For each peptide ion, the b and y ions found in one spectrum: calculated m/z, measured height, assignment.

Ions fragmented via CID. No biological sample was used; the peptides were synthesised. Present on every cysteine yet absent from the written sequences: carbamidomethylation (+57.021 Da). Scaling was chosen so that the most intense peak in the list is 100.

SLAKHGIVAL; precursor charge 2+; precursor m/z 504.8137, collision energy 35
201.12	15	b_2
203.14	13	y_2
272.16	3	b_3
302.21	6	y_3
354.21	5	b_7++
369.24	1	y_7++
403.75	36	b_8++
404.76	33	y_8++
439.27	100	b_9++
461.30	4	y_9++
472.31	2	y_5
537.31	1	b_5
594.34	3	b_6
609.37	8	y_6
707.42	29	b_7
737.47	6	y_7
806.49	30	b_8
808.50	21	y_8
877.53	4	b_9

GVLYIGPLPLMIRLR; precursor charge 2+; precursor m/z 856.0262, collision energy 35
270.18	22	b_3
288.20	10	y_2
433.24	25	b_4
444.30	6	y_3
449.79	15	y_7++
506.33	3	y_8++
546.33	7	b_5
554.85	30	y_9++
557.39	10	y_4
583.37	49	y_10++
603.35	6	b_6
639.91	36	y_11++
688.43	7	y_5
700.40	12	b_7
712.43	19	b_13++
721.44	100	y_12++
768.97	9	b_14++
777.98	55	y_13++
801.51	6	y_6
813.49	37	b_8
827.52	12	y_14++
898.57	33	y_7
1011.65	7	y_8
1023.62	3	b_10
1108.70	33	y_9
1154.66	7	b_11
1165.72	76	y_10
1267.75	4	b_12
1278.81	19	y_11
1423.85	13	b_13
1441.87	6	y_12
1536.93	33	b_14
1554.96	13	y_13

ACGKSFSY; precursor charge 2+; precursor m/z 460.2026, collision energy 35
182.08	20	y_1
232.08	26	b_2
269.11	11	y_2
289.10	1	b_3
369.67	8	b_7++
416.18	5	y_3
417.19	2	b_4
424.68	38	y_7++
503.21	1	y_4
504.22	2	b_5
631.31	3	y_5
651.29	13	b_6
688.33	100	y_6
738.32	31	b_7
848.36	1	y_7

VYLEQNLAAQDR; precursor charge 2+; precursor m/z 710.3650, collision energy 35
263.14	19	b_2
290.15	19	y_2
376.22	12	b_3
418.20	34	y_3
458.24	4	y_8++
489.24	89	y_4
505.27	14	b_4
522.76	3	y_9++
560.28	100	y_5
579.30	50	y_10++
633.32	14	b_5
660.83	11	y_11++
673.36	27	y_6
747.37	10	b_6
787.41	43	y_7
860.45	35	b_7
915.46	53	y_8
931.49	37	b_8
1002.53	22	b_9
1044.51	41	y_9
1130.58	23	b_10
1157.59	31	y_10
1245.61	7	b_11

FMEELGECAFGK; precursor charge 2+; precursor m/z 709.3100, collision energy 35
204.13	3	y_2
279.12	8	b_2
351.20	12	y_3
408.16	9	b_3
422.24	5	y_4
441.21	2	y_8++
537.20	14	b_4
570.26	12	y_10++
582.27	18	y_5
635.78	4	y_11++
650.29	35	b_5
768.33	100	y_7
836.35	7	b_7
881.42	31	y_8
996.38	3	b_8
1010.46	19	y_9
1067.42	12	b_9
1139.50	41	y_10
1214.49	23	b_10
1270.54	4	y_11
1271.51	10	b_11

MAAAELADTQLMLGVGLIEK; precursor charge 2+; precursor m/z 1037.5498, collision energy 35
345.16	2	b_4
389.24	11	y_3
474.20	4	b_5
502.32	23	y_4
536.83	7	y_10++
559.34	58	y_5
587.29	12	b_6
600.85	7	y_11++
651.38	3	y_12++
658.41	28	y_6
715.43	67	y_7
744.41	6	y_14++
773.35	16	b_8
828.52	45	y_8
865.47	38	y_16++
874.40	17	b_9
900.99	8	y_17++
936.51	8	y_18++
959.56	100	y_9
972.03	4	y_19++
1002.46	22	b_10
1072.64	26	y_10
1115.54	24	b_11
1200.70	15	y_11
1246.58	25	b_12
1301.75	16	y_12
1359.66	41	b_13
1416.78	35	y_13
1487.81	25	y_14
1515.75	46	b_15
1572.78	20	b_16
1600.90	13	y_15
1685.86	10	b_17
1729.94	4	y_16
1798.94	11	b_18
1800.98	2	y_17
1927.99	4	b_19

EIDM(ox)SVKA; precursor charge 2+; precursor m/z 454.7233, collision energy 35
218.15	100	y_2
243.13	5	b_2
317.22	5	y_3
333.66	14	y_6++
404.25	29	y_4
410.20	29	b_7++
551.29	10	y_5
666.31	29	y_6
691.30	14	b_6

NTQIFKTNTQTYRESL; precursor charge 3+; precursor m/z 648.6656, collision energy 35
216.10	9	b_2
219.13	1	y_2
344.16	14	b_3
384.70	4	y_6++
448.73	5	y_7++
457.24	22	b_4
474.25	5	b_8++
499.25	9	y_8++
504.28	7	y_4
524.77	6	b_9++
556.27	2	y_9++
588.80	19	b_10++
606.80	7	y_10++
639.33	17	b_11++
667.34	17	y_5
670.84	16	y_11++
720.86	4	b_12++
732.40	1	b_6
744.38	100	y_12++
768.39	37	y_6
798.91	7	b_13++
800.92	93	y_13++
833.45	4	b_7
863.43	22	b_14++
864.95	94	y_14++
896.45	10	y_7
906.95	57	b_15++
915.47	2	y_15++
947.49	5	b_8
997.49	4	y_8
1048.54	4	b_9

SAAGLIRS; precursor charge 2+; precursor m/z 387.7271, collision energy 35
159.08	45	b_2
230.11	24	b_3
244.66	1	y_4++
262.15	17	y_2
273.17	1	y_5++
287.14	10	b_4
308.69	30	y_6++
335.21	68	b_7++
344.21	3	y_7++
375.24	82	y_3
400.22	44	b_5
488.32	14	y_4
513.30	12	b_6
545.34	54	y_5
616.38	100	y_6
669.40	18	b_7

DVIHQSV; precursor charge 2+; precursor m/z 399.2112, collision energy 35
118.09	3	y_1
205.12	3	y_2
215.10	43	b_2
328.19	6	b_3
333.18	4	y_3
340.67	15	b_6++
341.70	3	y_6++
465.25	4	b_4
470.24	13	y_4
583.32	100	y_5
593.30	4	b_5
680.34	26	b_6

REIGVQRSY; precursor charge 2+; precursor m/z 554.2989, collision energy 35
182.08	10	y_1
269.11	28	y_2
286.15	19	b_2
355.19	2	y_6++
399.24	16	b_3
411.73	17	y_7++
420.25	100	b_7++
425.21	9	y_3
456.26	25	b_4
555.32	7	b_5
652.34	5	y_5
683.38	51	b_6
709.36	26	y_6
822.45	70	y_7
951.49	31	y_8

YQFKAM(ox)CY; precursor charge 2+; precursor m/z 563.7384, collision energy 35
182.08	15	y_1
284.15	1	b_4++
292.13	31	b_2
342.11	12	y_2
393.19	3	b_6++
418.18	2	y_6++
439.20	7	b_3
473.20	37	b_7++
482.21	13	y_7++
489.15	5	y_3
638.33	6	b_5
688.28	16	y_5
785.37	16	b_6
835.35	100	y_6
945.40	31	b_7
963.41	3	y_7

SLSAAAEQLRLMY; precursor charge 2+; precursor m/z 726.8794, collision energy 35
313.12	5	y_2
412.23	3	y_6++
426.21	7	y_3
430.23	1	b_5
476.75	1	y_7++
501.27	2	b_6
514.28	25	b_10++
547.79	4	y_9++
570.82	58	b_11++
582.31	15	y_4
583.31	5	y_10++
626.82	46	y_11++
630.31	2	b_7
636.34	100	b_12++
695.39	9	y_5
758.37	3	b_8
823.45	3	y_6
871.45	8	b_9
952.49	4	y_7
1023.53	5	y_8
1027.55	30	b_10
1094.57	1	y_9
1140.64	31	b_11
1252.64	1	y_11
1271.68	5	b_12